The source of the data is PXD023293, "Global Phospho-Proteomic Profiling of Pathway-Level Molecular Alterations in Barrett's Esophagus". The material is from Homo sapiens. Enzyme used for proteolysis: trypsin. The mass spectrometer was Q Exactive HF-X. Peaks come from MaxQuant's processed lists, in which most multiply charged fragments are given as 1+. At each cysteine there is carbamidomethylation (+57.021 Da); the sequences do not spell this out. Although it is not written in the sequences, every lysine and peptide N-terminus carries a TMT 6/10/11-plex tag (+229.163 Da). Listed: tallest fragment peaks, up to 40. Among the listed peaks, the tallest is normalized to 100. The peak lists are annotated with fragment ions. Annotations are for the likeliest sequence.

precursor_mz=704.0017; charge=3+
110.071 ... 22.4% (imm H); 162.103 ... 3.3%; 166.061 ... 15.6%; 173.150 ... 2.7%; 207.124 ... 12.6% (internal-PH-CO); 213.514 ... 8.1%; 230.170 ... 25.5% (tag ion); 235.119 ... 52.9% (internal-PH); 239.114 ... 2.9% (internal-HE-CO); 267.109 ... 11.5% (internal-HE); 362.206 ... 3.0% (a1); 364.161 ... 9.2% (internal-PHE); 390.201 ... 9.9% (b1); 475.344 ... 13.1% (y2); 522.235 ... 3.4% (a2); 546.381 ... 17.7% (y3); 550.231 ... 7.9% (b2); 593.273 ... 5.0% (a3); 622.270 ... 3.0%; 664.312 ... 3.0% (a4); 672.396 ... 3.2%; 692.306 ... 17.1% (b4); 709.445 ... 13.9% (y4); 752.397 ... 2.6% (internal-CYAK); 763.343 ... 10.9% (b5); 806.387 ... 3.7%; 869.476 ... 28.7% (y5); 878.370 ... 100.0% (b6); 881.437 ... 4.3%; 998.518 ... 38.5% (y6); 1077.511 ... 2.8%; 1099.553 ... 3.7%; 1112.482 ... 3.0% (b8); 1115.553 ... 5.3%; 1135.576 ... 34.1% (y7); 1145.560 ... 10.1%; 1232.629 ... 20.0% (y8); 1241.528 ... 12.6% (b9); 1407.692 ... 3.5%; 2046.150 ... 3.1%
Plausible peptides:
1. CCAAADPHECYAKV | high
Mods: only the fixed ones
Chemical formula: C83[13C]8H142N22[15N]2O27S3
Error: -0.7 ppm
From protein: Albumin (ALB, P02768)
Position in protein: 384-397
Protein's organism: Homo sapiens
Cleavage: one end was not made by the enzyme
Residues the ladder does not order: K13-V14